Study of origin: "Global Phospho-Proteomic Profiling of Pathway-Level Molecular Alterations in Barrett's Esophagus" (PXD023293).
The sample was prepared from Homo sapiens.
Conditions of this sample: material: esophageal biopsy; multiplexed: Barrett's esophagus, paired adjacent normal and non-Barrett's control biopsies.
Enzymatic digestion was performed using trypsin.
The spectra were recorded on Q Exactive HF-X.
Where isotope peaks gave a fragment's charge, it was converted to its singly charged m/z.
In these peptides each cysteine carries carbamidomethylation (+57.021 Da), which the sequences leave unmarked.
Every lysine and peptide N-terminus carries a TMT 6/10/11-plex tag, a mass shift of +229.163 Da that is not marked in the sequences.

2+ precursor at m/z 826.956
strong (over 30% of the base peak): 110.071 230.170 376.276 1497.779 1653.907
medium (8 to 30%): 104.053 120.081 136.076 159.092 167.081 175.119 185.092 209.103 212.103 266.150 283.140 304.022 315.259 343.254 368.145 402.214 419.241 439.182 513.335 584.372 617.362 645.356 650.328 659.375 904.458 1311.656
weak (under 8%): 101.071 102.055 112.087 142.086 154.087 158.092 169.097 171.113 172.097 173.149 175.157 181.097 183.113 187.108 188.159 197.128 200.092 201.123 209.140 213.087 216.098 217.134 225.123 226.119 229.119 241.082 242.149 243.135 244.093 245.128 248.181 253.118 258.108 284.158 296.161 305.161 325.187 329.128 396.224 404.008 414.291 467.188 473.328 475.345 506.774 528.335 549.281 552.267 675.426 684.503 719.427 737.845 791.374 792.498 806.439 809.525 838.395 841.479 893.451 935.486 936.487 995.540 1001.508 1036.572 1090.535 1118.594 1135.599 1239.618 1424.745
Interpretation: IANMFELSVPFR (very strong)
Explained intensity: 29%
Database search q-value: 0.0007
Taxon: Homo sapiens
Observed mass: 1651.897 Da
Order not fixed by the main ion series: L7-S8, P10-F11
Fragment assignments: 175.12 y1 | 419.24 y3 | 1239.62 y10 | 343.25 b1 | 414.29 b2 | 528.34 b3 | 659.38 b4 | 806.44 b5 | 935.49 b6 | 1135.60 b8 | 158.09 y1-17 | 305.16 y2-17 | 402.21 y3-17 | 315.26 a1 | 102.06 imm(E) | 104.05 imm(M) | 112.09 imm(R-17) | 120.08 imm(F) | 230.17 tag ion